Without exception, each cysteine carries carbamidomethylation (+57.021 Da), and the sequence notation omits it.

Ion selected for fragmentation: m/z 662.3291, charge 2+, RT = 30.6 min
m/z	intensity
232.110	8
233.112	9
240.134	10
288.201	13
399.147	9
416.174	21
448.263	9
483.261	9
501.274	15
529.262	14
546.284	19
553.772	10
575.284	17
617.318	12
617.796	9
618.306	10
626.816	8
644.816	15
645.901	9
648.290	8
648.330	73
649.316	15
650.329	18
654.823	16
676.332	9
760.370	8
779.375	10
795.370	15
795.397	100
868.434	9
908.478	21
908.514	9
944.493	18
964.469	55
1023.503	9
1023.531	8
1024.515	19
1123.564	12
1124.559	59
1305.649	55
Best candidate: AQTN[Deamidated]IFTSGDIR
Probability correct: 0.90
Next best: AQ[Deamidated]TNIFTSGDIR (confidence 0.05)
Positional isomers that this scan does not fully resolve.
Modifications: deamidation on N4
Elemental formula: C56H90N16O21
Monoisotopic mass: 1322.6466 Da
Explained intensity: 47%
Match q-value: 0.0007
Observed mass: 1322.644 Da
Order taken from the database: T7-D10, I11-R12
What each peak is for the leading candidate: 288.201 is y2 | 399.147 is b4-NH3 | 416.174 is b4 | 529.262 is b5 | 553.772 is y10-H2O++ | 617.796 is y11-H2O++ | 618.306 is y11-NH3++ | 626.816 is y11++ | 648.330 is y6 | 676.332 is b6 | 795.397 is y7 | 908.478 is y8 | 1023.503 is y9 | 1124.559 is y10

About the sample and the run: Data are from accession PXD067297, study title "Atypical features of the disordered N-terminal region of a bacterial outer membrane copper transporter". The sample is from Caulobacter vibrioides NA1000. Sample conditions: strain: NA1000; medium: PYE. The peptides come from proteins digested with trypsin. Measured on timsTOF Pro.